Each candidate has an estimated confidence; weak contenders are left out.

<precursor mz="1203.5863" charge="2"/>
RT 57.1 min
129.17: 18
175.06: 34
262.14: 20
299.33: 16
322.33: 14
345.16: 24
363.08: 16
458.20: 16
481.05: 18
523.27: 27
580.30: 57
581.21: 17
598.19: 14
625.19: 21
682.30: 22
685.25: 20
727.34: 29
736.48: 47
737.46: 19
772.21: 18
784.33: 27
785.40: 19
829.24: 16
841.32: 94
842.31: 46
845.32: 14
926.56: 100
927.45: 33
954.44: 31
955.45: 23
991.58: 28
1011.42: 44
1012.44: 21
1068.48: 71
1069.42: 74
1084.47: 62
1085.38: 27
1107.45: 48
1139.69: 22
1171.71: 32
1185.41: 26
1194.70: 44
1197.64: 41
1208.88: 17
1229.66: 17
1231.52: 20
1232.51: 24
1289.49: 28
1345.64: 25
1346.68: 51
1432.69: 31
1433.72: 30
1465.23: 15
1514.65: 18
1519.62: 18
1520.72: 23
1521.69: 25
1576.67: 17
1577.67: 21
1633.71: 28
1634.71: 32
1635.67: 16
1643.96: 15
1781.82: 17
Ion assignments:
- 175.06: y1 +R
- 682.30: y5
- 845.32: y6 +Y
- 1084.47: y9 +PAA
- 1197.64: y10 +L
- 1514.65: y13 +TTD
- 1643.96: y14 +E
- 262.14: b2 +M(ox)N
- 363.08: b3 +T
- 345.16: b3-H2O
- 458.20: b4-H2O
- 1194.70: precursor-H2O++
- 1085.38: y9 M+1
Ranking:
1) M(ox)NTISSLETTDLPAAYHIEQR (90%)
PTMs: oxidation on M1
Elemental formula: C102H164N28O37S
Theoretical neutral mass: 2405.1533 Da
Precursor mass error: +2.0 ppm
Intensity explained: 19%
Bonds covered: 9 of 20
Order taken from the database: M1-N2, I4-L7, T9-D11, P13-A15, H17-Q20

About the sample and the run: Digestion protease: trypsin. The instrument was Orbitrap Fusion, and the fragmentation method was HCD. Fragment masses are of low resolution, good to about 0.5 m/z.